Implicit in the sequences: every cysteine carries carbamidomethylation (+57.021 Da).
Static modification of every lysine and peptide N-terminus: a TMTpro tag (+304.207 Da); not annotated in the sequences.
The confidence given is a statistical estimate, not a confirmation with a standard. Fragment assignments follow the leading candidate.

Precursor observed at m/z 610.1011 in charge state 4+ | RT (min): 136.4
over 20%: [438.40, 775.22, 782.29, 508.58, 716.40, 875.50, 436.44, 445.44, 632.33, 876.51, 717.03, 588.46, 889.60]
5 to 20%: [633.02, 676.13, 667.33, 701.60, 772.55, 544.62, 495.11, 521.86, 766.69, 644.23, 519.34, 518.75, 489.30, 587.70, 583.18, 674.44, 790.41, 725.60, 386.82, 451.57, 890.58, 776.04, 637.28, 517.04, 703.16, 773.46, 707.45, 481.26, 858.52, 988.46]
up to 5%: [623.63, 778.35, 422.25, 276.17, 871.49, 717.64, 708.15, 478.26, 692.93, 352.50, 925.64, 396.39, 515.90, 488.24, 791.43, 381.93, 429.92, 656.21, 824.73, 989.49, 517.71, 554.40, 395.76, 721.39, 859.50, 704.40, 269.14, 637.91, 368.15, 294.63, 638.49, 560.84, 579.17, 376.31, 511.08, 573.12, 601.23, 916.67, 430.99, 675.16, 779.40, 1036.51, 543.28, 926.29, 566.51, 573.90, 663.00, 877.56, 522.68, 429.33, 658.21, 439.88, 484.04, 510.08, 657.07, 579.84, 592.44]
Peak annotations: b1+ 376.31; y8++ 438.40; b6++ 445.44; b2+ 489.30; y9++ 495.11; y4+ 508.58; y10++ 544.62; b8++ 583.18; y11++ 587.70; b3+ 588.46; b10++ 676.13; y13++ 701.60; b11-H2O++ 716.40; y6+ 721.39; b5-H2O+ 772.55; b5-H2O+ isotope 773.46; y14++ 775.22; b12++ 782.29; b5+ 790.41; b5+ isotope 791.43; y8+ 875.50; y8+ isotope 876.51; b6+ 889.60; b6+ isotope 890.58
Potential peptides:
* ALVDSVFQVSVLPGNVGYLR - very strong, 99%
Modified residues: only the fixed ones
Molecular formula: C106[13C]7H182N26[15N]2O31
Theoretical neutral mass: 2436.3701 Da
Share of listed intensity explained: 59%
Cleavages seen: 13 of 19
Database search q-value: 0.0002
Protein match: Retinol-binding protein 3 (Rbp3, P49194)
Residues: 422-441
Measured neutral mass: 2436.375 Da

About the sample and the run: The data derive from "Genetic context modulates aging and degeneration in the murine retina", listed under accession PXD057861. The sample material stems from Mus musculus. Experimental condition: material: retina; mixed conditions: nine mouse strains at 4, 12 and 18 months, both sexes, plus pooled carrier channel. Proteolytic enzyme: trypsin. Instrument used: Orbitrap Eclipse. Fragmentation used: CID. Expect fragment mass errors of up to 0.5 m/z.